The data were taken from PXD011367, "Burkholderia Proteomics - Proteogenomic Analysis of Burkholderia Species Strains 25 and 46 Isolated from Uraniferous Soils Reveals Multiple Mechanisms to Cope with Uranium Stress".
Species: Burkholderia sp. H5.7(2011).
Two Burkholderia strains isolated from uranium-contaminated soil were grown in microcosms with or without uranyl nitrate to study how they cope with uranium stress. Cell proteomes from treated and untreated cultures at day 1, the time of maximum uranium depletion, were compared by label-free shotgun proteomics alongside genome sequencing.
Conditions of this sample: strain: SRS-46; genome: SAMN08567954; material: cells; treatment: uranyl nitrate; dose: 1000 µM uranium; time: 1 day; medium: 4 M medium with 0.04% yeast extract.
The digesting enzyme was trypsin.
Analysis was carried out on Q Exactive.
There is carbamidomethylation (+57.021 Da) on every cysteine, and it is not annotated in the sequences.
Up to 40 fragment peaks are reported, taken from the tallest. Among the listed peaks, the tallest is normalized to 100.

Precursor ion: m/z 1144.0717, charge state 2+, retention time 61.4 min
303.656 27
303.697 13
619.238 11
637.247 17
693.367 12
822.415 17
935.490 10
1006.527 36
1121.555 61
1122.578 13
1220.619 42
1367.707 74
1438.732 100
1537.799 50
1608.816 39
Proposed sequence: ISAEDYAVAFVDALEQGSFVR
Reliability: 0.99
Next best: -
Modified residues: none; Mass error: +5.3 ppm
Assignments: y13 1438.73 | y12 1367.71 | y10 1121.56 | y14 1537.80 | y11 1220.62 | y15 1608.82 | y9 1006.53 | y7 822.42 | y6 693.37 | y8 935.49